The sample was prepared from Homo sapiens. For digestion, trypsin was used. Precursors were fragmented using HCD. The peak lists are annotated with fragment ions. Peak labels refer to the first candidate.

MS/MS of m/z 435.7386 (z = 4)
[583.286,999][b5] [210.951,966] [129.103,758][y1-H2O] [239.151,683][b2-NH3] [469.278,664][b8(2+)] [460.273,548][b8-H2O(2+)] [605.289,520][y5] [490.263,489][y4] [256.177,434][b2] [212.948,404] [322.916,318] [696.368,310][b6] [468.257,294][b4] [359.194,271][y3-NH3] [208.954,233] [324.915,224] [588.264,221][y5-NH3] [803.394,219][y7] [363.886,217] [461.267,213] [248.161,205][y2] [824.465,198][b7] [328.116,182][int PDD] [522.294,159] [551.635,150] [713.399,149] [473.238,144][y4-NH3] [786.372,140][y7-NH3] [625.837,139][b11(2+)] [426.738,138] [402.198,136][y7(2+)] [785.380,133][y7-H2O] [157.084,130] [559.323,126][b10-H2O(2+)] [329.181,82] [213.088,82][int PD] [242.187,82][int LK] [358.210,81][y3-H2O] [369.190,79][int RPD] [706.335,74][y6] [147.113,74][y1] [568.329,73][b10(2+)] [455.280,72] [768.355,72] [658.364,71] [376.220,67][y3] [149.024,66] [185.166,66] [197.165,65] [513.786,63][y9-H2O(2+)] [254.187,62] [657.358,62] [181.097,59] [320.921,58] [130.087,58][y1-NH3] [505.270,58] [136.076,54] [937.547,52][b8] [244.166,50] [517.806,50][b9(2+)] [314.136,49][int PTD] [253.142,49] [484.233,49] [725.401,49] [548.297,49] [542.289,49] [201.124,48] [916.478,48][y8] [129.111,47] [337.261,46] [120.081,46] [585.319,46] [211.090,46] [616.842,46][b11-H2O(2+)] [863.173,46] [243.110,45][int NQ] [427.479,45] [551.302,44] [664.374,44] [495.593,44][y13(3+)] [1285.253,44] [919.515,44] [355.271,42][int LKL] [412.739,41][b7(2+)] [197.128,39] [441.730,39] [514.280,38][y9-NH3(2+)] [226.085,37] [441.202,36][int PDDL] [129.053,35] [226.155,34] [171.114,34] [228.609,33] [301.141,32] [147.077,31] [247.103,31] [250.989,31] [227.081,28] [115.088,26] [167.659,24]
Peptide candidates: {"VRPDDLKLPTDNQTK": "confident, 99%"}
PTMs: none; Calculated mass: 1738.9214 Da; Error: +2.3 ppm; Matched intensity: 62%; Cleavages seen: 12 of 14; Observed mass: 1738.925 Da